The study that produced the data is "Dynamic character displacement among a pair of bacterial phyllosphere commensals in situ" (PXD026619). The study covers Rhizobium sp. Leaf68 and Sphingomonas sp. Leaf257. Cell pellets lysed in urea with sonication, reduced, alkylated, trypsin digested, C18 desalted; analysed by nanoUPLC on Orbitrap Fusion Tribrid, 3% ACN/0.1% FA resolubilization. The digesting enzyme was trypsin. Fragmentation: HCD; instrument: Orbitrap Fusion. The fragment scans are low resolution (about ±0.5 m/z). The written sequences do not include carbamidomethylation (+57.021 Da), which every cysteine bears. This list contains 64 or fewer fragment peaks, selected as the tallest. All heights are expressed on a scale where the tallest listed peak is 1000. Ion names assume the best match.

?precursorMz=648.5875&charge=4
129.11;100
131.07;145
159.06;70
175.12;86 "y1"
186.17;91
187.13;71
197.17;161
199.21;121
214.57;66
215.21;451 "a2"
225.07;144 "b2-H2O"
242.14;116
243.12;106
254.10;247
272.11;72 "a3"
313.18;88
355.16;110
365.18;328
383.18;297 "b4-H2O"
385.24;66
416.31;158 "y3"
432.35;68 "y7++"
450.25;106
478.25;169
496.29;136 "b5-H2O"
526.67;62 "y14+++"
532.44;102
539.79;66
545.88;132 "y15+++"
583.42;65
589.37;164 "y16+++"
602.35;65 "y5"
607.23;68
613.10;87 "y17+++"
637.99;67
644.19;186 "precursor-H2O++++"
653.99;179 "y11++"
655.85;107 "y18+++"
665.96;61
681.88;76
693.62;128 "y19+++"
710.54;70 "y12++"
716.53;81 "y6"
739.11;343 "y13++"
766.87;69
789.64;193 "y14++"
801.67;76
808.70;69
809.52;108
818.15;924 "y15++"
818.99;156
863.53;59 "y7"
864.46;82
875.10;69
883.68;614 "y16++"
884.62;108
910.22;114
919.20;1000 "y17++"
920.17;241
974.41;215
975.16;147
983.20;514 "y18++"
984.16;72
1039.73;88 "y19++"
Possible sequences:
1. EIGTLIQAMGTGIGRDDFNADKLR: 99%
Molecular formula: C110H183N33O37S
Calculated mass: 2590.3173 Da
Mass error: +1.4 ppm
From protein: DNA gyrase subunit B (gyrB, A0A147I3A0)
Location: 478-501
Order taken from the database: E1-L5, G14-D17, A20-D21, K22-L23